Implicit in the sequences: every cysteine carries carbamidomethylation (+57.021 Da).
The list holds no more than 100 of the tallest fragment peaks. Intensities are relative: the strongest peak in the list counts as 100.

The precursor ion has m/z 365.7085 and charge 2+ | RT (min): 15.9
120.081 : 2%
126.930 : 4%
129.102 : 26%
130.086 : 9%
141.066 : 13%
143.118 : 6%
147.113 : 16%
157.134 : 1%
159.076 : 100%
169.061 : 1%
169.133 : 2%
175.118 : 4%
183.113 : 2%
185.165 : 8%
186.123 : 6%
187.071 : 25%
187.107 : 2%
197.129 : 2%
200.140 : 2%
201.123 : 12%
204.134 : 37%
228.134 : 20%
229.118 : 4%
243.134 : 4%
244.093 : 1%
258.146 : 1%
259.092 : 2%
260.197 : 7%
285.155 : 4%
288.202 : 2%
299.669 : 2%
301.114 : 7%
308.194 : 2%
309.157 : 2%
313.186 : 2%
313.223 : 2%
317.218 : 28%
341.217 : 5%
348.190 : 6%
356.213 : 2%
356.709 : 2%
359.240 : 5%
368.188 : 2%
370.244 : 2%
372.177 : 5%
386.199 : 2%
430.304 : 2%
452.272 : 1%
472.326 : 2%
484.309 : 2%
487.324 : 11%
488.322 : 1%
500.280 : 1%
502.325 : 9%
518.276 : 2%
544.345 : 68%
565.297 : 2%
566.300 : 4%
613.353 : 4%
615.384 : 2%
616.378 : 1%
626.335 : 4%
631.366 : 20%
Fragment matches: y1 +K (147.113), y2 +G (204.134), y3 +I (317.218), y4 +I (430.304), y5 +G (487.324), y6 +G (544.345), y7 +A (615.384), y7(2+) (308.194), b2 +DA (187.071), b3 +G (244.093), b4 +G (301.114), y1-H2O (129.102), y1-NH3 (130.086), y2-H2O (186.123), y2-NH3 (187.107), b2-H2O (169.061), a2 (159.076), int. GGI (228.134), int. GGII (341.217)
Interpretation: DAGGIIGK (confidence 99%)
Formula: C31H55N9O11
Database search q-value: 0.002
Protein match: Poly(RC)-binding protein 3 (PCBP3, A0A2B4T0A2)
Protein positions: 51-58
Precursor neutral mass: 729.402 Da
Residues the ladder does not order: none

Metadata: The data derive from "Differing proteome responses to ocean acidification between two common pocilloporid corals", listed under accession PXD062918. Sample from Stylophora pistillata. Proteolysis: trypsin. Fragmented using HCD.